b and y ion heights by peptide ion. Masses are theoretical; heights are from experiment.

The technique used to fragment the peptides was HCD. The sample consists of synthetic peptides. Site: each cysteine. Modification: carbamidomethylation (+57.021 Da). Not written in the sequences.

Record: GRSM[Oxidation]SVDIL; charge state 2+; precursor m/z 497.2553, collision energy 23
mz=132.102, i=307, label=y1
mz=214.130, i=6, label=b2
mz=245.186, i=143, label=y2
mz=317.652, i=31, label=b6(2+)
mz=360.213, i=17, label=y3
mz=375.166, i=309, label=b7(2+)
mz=431.708, i=245, label=b8(2+)
mz=448.197, i=29, label=b4
mz=535.229, i=31, label=b5
mz=634.298, i=183, label=b6
mz=749.325, i=999, label=b7
mz=862.409, i=638, label=b8

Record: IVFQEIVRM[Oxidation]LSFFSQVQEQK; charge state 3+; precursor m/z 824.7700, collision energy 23
mz=147.113, i=91, label=y1
mz=213.160, i=561, label=b2
mz=275.171, i=77, label=y2
mz=360.228, i=84, label=b3
mz=404.214, i=195, label=y3
mz=493.295, i=58, label=b8(2+)
mz=497.254, i=299, label=y8(2+)
mz=532.273, i=277, label=y4
mz=566.813, i=856, label=b9(2+)
mz=570.788, i=288, label=y9(2+)
mz=614.304, i=75, label=y10(2+)
mz=617.329, i=165, label=b5
mz=623.355, i=182, label=b10(2+)
mz=631.341, i=178, label=y5
mz=666.871, i=729, label=b11(2+)
mz=730.413, i=94, label=b6
mz=740.405, i=341, label=b12(2+)
mz=759.400, i=274, label=y6
mz=813.939, i=217, label=b13(2+)
mz=822.414, i=301, label=y13(2+)
mz=829.482, i=73, label=b7
mz=846.432, i=711, label=y7
mz=857.455, i=71, label=b14(2+)
mz=871.948, i=239, label=y14(2+)
mz=928.490, i=217, label=y15(2+)
mz=971.019, i=290, label=b16(2+)
mz=985.583, i=74, label=b8
mz=993.012, i=312, label=y16(2+)
mz=993.500, i=999, label=y8
mz=1057.041, i=219, label=y17(2+)
mz=1099.569, i=79, label=b18(2+)
mz=1130.575, i=849, label=y18(2+)
mz=1132.618, i=77, label=b9
mz=1140.568, i=611, label=y9
mz=1227.600, i=300, label=y10
mz=1332.734, i=174, label=b11
mz=1479.803, i=92, label=b12

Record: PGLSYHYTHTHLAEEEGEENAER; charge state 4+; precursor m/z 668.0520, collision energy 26
mz=155.081, i=87, label=b2
mz=175.119, i=147, label=y1
mz=304.162, i=148, label=y2
mz=309.646, i=58, label=y5(2+)
mz=328.164, i=81, label=b6(2+)
mz=355.198, i=30, label=b4
mz=375.199, i=246, label=y3
mz=402.678, i=73, label=y7(2+)
mz=409.695, i=79, label=b7(2+)
mz=432.204, i=56, label=b11(3+)
mz=460.219, i=29, label=b8(2+)
mz=467.199, i=31, label=y8(2+)
mz=469.898, i=144, label=b12(3+)
mz=489.242, i=584, label=y4
mz=493.577, i=218, label=b13(3+)
mz=528.749, i=28, label=b9(2+)
mz=536.592, i=408, label=b14(3+)
mz=579.606, i=551, label=b15(3+)
mz=618.284, i=765, label=y5
mz=622.620, i=566, label=b16(3+)
mz=641.627, i=349, label=b17(3+)
mz=647.802, i=185, label=b11(2+)
mz=672.296, i=29, label=y17(3+)
mz=684.641, i=174, label=b18(3+)
mz=704.344, i=155, label=b12(2+)
mz=727.656, i=110, label=b19(3+)
mz=739.862, i=266, label=b13(2+)
mz=747.327, i=259, label=y6
mz=765.670, i=34, label=b20(3+)
mz=801.348, i=44, label=y20(3+)
mz=804.348, i=999, label=y7
mz=807.356, i=31, label=y14(2+)
mz=818.383, i=32, label=b7
mz=839.042, i=32, label=y21(3+)
mz=858.049, i=77, label=y22(3+)
mz=868.905, i=456, label=b15(2+)
mz=875.885, i=41, label=y15(2+)
mz=919.431, i=56, label=b8
mz=926.409, i=30, label=y16(2+)
mz=933.426, i=622, label=b16(2+)
mz=961.937, i=456, label=b17(2+)
mz=1007.940, i=37, label=y17(2+)
mz=1026.458, i=245, label=b18(2+)
mz=1056.490, i=30, label=b9
mz=1062.433, i=84, label=y9
mz=1090.980, i=90, label=b19(2+)
mz=1191.476, i=84, label=y10
mz=1262.513, i=79, label=y11

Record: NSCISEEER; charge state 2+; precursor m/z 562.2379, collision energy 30
mz=175.119, i=52, label=y1
mz=202.082, i=177, label=b2
mz=304.162, i=89, label=y2
mz=325.143, i=4, label=y5(2+)
mz=362.113, i=234, label=b3
mz=381.685, i=5, label=y6(2+)
mz=433.204, i=78, label=y3
mz=461.700, i=89, label=y7(2+)
mz=475.197, i=15, label=b4
mz=505.216, i=30, label=y8(2+)
mz=562.247, i=150, label=y4
mz=649.279, i=999, label=y5
mz=762.363, i=537, label=y6
mz=922.393, i=424, label=y7
mz=1009.425, i=51, label=y8

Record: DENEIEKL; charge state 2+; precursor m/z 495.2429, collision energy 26
mz=132.102, i=226, label=y1
mz=245.077, i=574, label=b2
mz=260.197, i=467, label=y2
mz=359.120, i=155, label=b3
mz=373.208, i=102, label=y6(2+)
mz=389.239, i=360, label=y3
mz=488.162, i=305, label=b4
mz=502.324, i=358, label=y4
mz=601.246, i=129, label=b5
mz=631.366, i=285, label=y5
mz=730.289, i=100, label=b6
mz=745.409, i=999, label=y6
mz=858.384, i=40, label=b7

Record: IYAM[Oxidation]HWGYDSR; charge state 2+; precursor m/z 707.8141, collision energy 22
mz=175.119, i=31, label=y1
mz=262.151, i=999, label=y2
mz=277.155, i=115, label=b2
mz=348.192, i=90, label=b3
mz=377.178, i=52, label=y3
mz=460.704, i=50, label=y7(2+)
mz=495.227, i=98, label=b4
mz=534.222, i=151, label=y8(2+)
mz=540.241, i=39, label=y4
mz=569.740, i=544, label=y9(2+)
mz=597.263, i=259, label=y5
mz=632.286, i=155, label=b5
mz=651.272, i=300, label=y10(2+)
mz=783.342, i=247, label=y6
mz=818.365, i=151, label=b6
mz=875.387, i=22, label=b7
mz=920.401, i=205, label=y7
mz=1038.450, i=31, label=b8
mz=1067.436, i=42, label=y8
mz=1138.474, i=111, label=y9
mz=1153.477, i=460, label=b9
mz=1240.509, i=12, label=b10
mz=1301.537, i=17, label=y10

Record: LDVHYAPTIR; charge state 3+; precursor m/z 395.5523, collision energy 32
mz=175.119, i=312, label=y1
mz=229.118, i=64, label=b2
mz=233.126, i=11, label=b4(2+)
mz=243.655, i=137, label=y4(2+)
mz=288.203, i=103, label=y2
mz=314.658, i=16, label=b5(2+)
mz=389.251, i=243, label=y3
mz=429.235, i=639, label=y7(2+)
mz=465.246, i=145, label=b4
mz=478.769, i=47, label=y8(2+)
mz=486.303, i=778, label=y4
mz=536.283, i=101, label=y9(2+)
mz=557.341, i=666, label=y5
mz=628.309, i=53, label=b5
mz=699.346, i=22, label=b6
mz=720.404, i=999, label=y6
mz=857.463, i=108, label=y7